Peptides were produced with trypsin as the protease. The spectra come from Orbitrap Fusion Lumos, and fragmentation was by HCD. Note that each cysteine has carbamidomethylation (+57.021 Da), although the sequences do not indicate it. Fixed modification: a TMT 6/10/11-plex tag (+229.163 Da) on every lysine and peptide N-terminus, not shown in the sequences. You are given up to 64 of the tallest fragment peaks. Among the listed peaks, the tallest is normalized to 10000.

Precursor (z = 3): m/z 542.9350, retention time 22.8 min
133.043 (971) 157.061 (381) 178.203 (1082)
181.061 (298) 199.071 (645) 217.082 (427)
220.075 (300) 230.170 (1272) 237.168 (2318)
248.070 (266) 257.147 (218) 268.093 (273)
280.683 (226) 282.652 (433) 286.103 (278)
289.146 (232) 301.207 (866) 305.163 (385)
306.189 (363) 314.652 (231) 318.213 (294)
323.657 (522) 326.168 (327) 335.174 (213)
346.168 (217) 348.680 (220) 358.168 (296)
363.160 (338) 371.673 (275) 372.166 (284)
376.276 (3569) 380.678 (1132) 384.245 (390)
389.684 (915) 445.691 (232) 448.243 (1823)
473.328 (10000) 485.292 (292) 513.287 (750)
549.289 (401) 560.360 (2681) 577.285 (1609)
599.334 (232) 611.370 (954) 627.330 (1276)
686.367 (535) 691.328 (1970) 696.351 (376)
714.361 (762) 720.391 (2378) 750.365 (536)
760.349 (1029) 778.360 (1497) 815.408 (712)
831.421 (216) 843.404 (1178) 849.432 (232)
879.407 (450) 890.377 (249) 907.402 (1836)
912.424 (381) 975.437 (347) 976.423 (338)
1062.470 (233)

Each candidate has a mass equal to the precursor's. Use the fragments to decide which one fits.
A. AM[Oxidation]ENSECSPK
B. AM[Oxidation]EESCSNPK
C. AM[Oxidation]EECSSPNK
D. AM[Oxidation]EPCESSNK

Result: A, AM[Oxidation]ENSECSPK. Ion types: b and y; matched: 13 for A, 6 for B, 4 for C and 4 for D.

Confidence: 0.99
Peak labels: 133.043 = immonium C(cam), 199.071 = internal-SE-H2O, 217.082 = internal-SE, 220.075 = internal-CS-CO, 230.170 = whole tag, 237.168 = y2++, 248.070 = internal-CS, 280.683 = y3++, 301.207 = b1, 376.276 = y1, 384.245 = b2-CH4SO, 448.243 = b2, 473.328 = y2, 513.287 = b3-CH4SO, 549.289 = a3, 560.360 = y3, 577.285 = b3, 627.330 = b4-CH4SO, 691.328 = b4, 714.361 = b5-CH4SO, 720.391 = y4, 750.365 = a5, 760.349 = b5-H2O, 778.360 = b5, 831.421 = y5-H2O, 843.404 = b6-CH4SO, 849.432 = y5, 879.407 = a6, 890.377 = b6-NH3, 907.402 = b6